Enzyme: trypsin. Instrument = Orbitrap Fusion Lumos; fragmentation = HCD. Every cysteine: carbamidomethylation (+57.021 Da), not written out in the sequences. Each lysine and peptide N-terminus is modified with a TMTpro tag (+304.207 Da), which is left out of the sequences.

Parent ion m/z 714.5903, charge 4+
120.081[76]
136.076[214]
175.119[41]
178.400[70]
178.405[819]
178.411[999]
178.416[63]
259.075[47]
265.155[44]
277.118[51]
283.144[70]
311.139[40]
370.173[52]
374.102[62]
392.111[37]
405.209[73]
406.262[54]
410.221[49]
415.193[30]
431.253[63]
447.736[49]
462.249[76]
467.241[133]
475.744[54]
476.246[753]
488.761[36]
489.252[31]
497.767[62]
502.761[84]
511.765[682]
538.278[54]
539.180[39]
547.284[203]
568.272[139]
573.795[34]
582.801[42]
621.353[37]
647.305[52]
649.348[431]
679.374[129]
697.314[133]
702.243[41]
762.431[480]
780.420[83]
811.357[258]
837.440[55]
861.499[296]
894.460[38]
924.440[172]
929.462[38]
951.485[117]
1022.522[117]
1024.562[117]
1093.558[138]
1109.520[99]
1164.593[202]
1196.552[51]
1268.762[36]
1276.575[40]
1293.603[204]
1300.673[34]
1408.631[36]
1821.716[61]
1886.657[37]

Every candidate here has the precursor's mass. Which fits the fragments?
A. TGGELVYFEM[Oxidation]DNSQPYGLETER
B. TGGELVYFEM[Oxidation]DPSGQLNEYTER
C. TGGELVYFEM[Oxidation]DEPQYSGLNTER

The answer is B, TGGELVYFEM[Oxidation]DPSGQLNEYTER.

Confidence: near certain
Labelled peaks: 762.431 b5, 649.348 b4, 861.499 b6, 811.357 y6, 136.076 immonium Y, 1293.603 y11, 924.440 y7, 568.272 y4, 697.314 y5, 1024.562 b7, 1109.520 y9, 120.081 immonium F, 405.209 y3, 374.102 internal EM[Oxidation]D-H2O, 406.262 b1, 647.305 y11 2+, 370.173 internal PSGQ, 1196.552 y10, 175.119 y1, 1276.575 y11-NH3, 539.180 internal FEM[Oxidation]D, 392.111 internal EM[Oxidation]D, 621.353 a4, 1408.631 y12, 1300.673 b9